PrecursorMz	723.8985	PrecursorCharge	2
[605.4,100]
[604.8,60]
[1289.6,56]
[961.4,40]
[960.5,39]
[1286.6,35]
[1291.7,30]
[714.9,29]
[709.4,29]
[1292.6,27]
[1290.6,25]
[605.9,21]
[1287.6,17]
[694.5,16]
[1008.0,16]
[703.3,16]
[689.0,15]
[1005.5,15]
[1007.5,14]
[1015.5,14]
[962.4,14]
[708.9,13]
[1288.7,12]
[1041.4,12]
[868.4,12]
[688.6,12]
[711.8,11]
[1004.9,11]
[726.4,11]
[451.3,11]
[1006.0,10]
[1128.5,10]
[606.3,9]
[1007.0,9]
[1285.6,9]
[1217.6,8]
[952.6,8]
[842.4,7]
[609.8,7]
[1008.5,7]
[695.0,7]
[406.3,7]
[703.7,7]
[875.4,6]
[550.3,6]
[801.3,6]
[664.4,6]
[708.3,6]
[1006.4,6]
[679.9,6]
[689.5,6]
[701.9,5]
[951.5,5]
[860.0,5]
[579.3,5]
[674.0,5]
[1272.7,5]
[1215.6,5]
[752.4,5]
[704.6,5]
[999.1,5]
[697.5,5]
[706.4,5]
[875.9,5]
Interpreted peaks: y5 at 579.3; y6 at 726.4; y9 at 1041.4; b1 at 406.3; b5 at 868.4; b6 at 1015.5; b7 at 1128.5; b8 at 1215.6; b9 at 1272.7; y6-H2O at 708.3; b4-H2O at 703.3; p-H2O++ at 714.9
Best match: (tmtpro)-TSLDFFLSGR, probable
Calculated monoisotopic mass: 1445.7839 Da
Share of listed intensity explained: 14%
Source protein: Sodium:solute symporter (KY5_3342, A0A291Q986)
Residues: 40-49
Species: Streptomyces formicae

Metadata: In terms of species, the sample is from Streptomyces formicae. The sample: material: whole-cell biomass; medium: SFM agar; time: 5 days growth. Protease: trypsin. Measured on Orbitrap Eclipse (CID). Fragments were measured at unit resolution, so match them within 0.5 m/z.